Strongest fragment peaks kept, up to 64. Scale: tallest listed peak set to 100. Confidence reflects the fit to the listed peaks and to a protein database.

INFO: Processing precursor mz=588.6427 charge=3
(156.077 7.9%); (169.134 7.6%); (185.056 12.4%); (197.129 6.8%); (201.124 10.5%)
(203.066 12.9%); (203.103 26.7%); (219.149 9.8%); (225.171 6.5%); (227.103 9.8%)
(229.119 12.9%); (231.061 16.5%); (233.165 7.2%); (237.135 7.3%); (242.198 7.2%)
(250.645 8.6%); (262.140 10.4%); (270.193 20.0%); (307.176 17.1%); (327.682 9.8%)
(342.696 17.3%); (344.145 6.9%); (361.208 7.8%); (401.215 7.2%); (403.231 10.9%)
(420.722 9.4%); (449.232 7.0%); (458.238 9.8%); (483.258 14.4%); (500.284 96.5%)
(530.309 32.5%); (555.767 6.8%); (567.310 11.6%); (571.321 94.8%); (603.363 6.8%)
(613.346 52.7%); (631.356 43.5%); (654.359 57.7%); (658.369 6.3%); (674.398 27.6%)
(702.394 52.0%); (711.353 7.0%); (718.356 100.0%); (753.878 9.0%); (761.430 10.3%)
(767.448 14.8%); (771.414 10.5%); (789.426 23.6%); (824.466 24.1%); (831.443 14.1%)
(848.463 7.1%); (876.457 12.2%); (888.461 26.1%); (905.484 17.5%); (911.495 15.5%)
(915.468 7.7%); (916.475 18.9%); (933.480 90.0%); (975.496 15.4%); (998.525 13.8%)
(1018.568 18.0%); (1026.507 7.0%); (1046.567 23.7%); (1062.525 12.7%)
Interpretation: RLPYTASSGLM[+15.9949]APREV
Assignment confidence: secure
Not ruled out: nothing close
Modifications: oxidation on M11
Protein: V-type proton ATPase subunit S1 (Atp6ap1, Q9R1Q9)
Protein positions: 174-189
Precursor neutral mass: 1762.906 Da
Order not fixed by the main ion series: R1-L2, P3-Y4, R14-V16
Annotated peaks:
403.231: y3
500.284: y4
250.645: y4²⁺
571.321: y5
718.356: y6
831.443: y7
888.461: y8
975.496: y9
1062.525: y10
270.193: b2
530.309: b4
631.356: b5
702.394: b6
789.426: b7
876.457: b8
933.480: b9
1046.567: b10
229.119: y2-H2O
483.258: y4-NH3
654.359: y6-CH4SO
824.466: y8-CH4SO
911.495: y9-CH4SO
998.525: y10-CH4SO
613.346: b5-H2O
307.176: b5-H2O²⁺
342.696: b6-H2O²⁺
771.414: b7-H2O
915.468: b9-H2O
458.238: b9-H2O²⁺
242.198: a2
603.363: a5
674.398: a6
761.430: a7
848.463: a8
905.484: a9
1018.568: a10
567.310: prec-CH4SO³⁺

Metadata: Protease treatment was omitted before the peptides were measured. Instrument: Q Exactive.